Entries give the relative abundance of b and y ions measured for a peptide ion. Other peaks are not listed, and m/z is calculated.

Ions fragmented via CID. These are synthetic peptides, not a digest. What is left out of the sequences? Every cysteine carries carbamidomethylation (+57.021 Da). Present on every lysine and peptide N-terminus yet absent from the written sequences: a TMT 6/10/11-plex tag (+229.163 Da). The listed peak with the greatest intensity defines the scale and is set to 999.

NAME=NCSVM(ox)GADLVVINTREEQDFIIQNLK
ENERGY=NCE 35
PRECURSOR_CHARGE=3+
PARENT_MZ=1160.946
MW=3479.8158
376.28; 125 [y1]
731.46; 250 [y4]
844.55; 250 [y5]
957.63; 125 [y6]
1045.58; 125 [y15(2+)]
1067.53; 250 [b17(2+)]
1080.47; 250 [b8]
1095.11; 125 [y16(2+)]
1104.70; 999 [y7]
1131.56; 125 [b18(2+)]
1189.07; 749 [b19(2+)]
1201.19; 749 [y18(2+)]
1219.72; 125 [y8]
1319.15; 250 [b21(2+)]
1347.78; 125 [y9]
1375.69; 250 [b22(2+)]
1496.74; 125 [b24(2+)]
1553.28; 250 [b25(2+)]
END

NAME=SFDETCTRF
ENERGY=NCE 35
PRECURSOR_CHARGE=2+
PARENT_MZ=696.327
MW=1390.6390
317.20; 61 [b1]
423.24; 45 [y3]
464.27; 61 [b2]
538.23; 30 [y8(2+)]
579.30; 999 [b3]
583.27; 91 [y4]
613.79; 454 [b8(2+)]
684.31; 227 [y5]
708.34; 197 [b4]
809.39; 136 [b5]
813.36; 818 [y6]
928.38; 76 [y7]
969.42; 121 [b6]
1070.47; 61 [b7]
1075.45; 91 [y8]
END

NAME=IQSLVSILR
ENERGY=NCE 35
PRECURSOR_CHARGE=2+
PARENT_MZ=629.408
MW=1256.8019
288.20; 50 [y2]
343.25; 509 [b1]
401.29; 50 [y3]
471.31; 400 [b2]
488.32; 200 [y4]
558.34; 300 [b3]
587.39; 220 [y5]
671.43; 529 [b4]
700.47; 160 [y6]
770.50; 539 [b5]
787.50; 450 [y7]
857.53; 519 [b6]
915.56; 999 [y8]
970.61; 280 [b7]
1083.70; 440 [b8]
END

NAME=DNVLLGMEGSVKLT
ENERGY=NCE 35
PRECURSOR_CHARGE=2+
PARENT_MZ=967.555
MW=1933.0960
345.20; 130 [b1]
459.24; 150 [b2]
558.31; 290 [b3]
590.41; 110 [y3]
671.39; 470 [b4]
689.48; 50 [y4]
776.51; 60 [y5]
784.48; 450 [b5]
833.53; 290 [y6]
841.50; 250 [b6]
851.48; 999 [b12(2+)]
908.03; 659 [b13(2+)]
972.54; 50 [b7]
1093.61; 120 [y8]
1101.58; 250 [b8]
1150.63; 669 [y9]
1158.60; 60 [b9]
1245.63; 70 [b10]
1263.72; 350 [y10]
1344.70; 50 [b11]
1376.80; 250 [y11]
1475.87; 40 [y12]
1589.91; 100 [y13]
END

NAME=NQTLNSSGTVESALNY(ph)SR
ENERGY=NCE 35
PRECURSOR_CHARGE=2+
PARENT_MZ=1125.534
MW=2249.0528
344.21; 250 [b1]
472.27; 220 [b2]
505.18; 110 [y3]
573.32; 400 [b3]
619.22; 210 [y4]
638.78; 20 [y11(2+)]
682.30; 10 [y12(2+)]
686.40; 350 [b4]
725.81; 30 [y13(2+)]
732.31; 340 [y5]
782.84; 70 [y14(2+)]
800.45; 609 [b5]
803.34; 420 [y6]
839.38; 40 [y15(2+)]
887.48; 430 [b6]
889.90; 30 [y16(2+)]
890.38; 999 [y7]
953.93; 20 [y17(2+)]
974.51; 260 [b7]
1019.42; 200 [y8]
1031.53; 280 [b8]
1118.49; 30 [y9]
1132.58; 180 [b9]
1219.54; 160 [y10]
1231.65; 470 [b10]
1276.56; 340 [y11]
1360.69; 759 [b11]
1363.59; 290 [y12]
1447.72; 200 [b12]
1450.62; 330 [y13]
1518.76; 240 [b13]
1564.66; 290 [y14]
1631.84; 240 [b14]
1677.75; 130 [y15]
1745.89; 100 [b15]
1778.80; 90 [y16]
1906.85; 190 [y17]
1988.92; 50 [b16]
END